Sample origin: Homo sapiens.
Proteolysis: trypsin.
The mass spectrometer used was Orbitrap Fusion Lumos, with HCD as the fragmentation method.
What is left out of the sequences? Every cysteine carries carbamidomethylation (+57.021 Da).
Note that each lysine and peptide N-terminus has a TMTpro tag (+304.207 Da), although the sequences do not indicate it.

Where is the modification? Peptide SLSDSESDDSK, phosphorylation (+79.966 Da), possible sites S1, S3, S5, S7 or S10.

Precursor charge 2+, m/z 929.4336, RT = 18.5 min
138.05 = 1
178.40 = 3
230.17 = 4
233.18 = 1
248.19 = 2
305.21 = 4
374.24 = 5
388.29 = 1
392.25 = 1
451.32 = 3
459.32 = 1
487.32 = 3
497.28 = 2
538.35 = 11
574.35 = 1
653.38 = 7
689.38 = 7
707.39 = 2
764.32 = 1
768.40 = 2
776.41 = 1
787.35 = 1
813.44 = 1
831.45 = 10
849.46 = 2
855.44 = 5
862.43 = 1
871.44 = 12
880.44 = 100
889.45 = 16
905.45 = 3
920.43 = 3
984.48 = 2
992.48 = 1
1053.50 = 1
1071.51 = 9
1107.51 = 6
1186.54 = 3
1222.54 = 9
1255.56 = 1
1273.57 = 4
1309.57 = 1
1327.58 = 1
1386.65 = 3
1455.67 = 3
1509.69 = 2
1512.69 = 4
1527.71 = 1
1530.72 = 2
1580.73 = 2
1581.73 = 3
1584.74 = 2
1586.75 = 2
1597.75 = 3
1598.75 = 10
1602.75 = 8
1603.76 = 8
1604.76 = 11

It sits on S1: S[Phospho]LSDSESDDSK. Fits S1, not S3: y9 at 1273.57 and y10 at 1386.65. Fits S1, not S5: y7 at 1071.51, y9 at 1273.57 and y10 at 1386.65. The modification must be on S1, not on S7, to fit y5 at 855.44, y7 at 1071.51 and y9 at 1273.57.

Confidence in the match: 98%
Peak identities: 305.21 [whole tag], 451.32 [y1], 487.32 [b2-98], 538.35 [y2], 574.35 [b3-98], 653.38 [y3], 689.38 [b4-98], 768.40 [y4], 776.41 [b5-98], 787.35 [b4], 855.44 [y5], 880.44 [p-98(2+)], 905.45 [b6-98], 920.43 [p-18(2+)], 984.48 [y6], 992.48 [b7-98], 1053.50 [y7-18], 1071.51 [y7], 1107.51 [b8-98], 1186.54 [y8], 1222.54 [b9-98], 1255.56 [y9-18], 1273.57 [y9], 1309.57 [b10-98], 1386.65 [y10]